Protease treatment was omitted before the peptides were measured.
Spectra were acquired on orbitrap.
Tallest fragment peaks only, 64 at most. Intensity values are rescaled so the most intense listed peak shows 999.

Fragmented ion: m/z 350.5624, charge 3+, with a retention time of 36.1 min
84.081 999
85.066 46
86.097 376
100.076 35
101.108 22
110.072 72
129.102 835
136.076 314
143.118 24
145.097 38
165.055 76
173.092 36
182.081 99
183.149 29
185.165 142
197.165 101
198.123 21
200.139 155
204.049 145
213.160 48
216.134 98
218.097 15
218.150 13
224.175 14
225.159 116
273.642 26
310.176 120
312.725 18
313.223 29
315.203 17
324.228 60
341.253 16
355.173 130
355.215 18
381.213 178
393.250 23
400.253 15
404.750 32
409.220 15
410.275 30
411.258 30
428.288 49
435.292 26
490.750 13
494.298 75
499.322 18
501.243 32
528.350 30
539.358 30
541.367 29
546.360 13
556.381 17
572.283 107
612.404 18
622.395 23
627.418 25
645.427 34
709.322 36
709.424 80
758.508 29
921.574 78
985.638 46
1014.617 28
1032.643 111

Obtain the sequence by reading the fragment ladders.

The precursor appears at m/z 350.5624 with charge 3+; its neutral mass is 1048.665 Da.

y ladder (C-terminus first), start = water + proton (19.018):
y1 182.081: +163.063 = Y
y2 310.176: +128.095 = K
y3 381.213: +71.037 = A
y4 494.298: +113.085 = L/I
y5 622.395: +128.097 = K
y6 709.424: +87.029 = S
y8 921.574: +212.150 = a gap, perhaps L/I + V
MH+ exceeds the last y ion by 128.10, corresponding to K

The b ions, taken from the N-terminus, build up from a proton (1.007):
b(n) 341.253: +340.246 = residues left unassigned
b(n) 428.288: +87.035 = S
b(n) 556.381: +128.093 = K

Combined: K(212.150 Da)SKLAKY. These steps give only the mass of each gap. Mass does not tell L from I, so L stands for either.

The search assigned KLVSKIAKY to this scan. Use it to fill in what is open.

- LV: calculated 212.152, observed 212.150
Its calculated mass is 1048.664 Da, and the precursor gives 1048.665.

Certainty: firm
Marked peaks: 84.081 [immonium K-NH3], 86.097 [immonium L/I], 101.108 [a1], 136.076 [immonium Y], 182.081 [y1], 224.175 [b2-H2O], 225.159 [b2-NH3], 310.176 [y2], 313.223 [KIA internal], 315.203 [VSK internal], 324.228 [b3-NH3], 341.253 [b3], 355.215 [y6(2+)], 381.213 [y3], 400.253 [SKIA internal], 404.750 [y7(2+)], 410.275 [b4-H2O], 411.258 [b4-NH3], 428.288 [b4], 494.298 [y4], 539.358 [b5-NH3], 556.381 [b5], 622.395 [y5], 709.424 [y6], 921.574 [y8]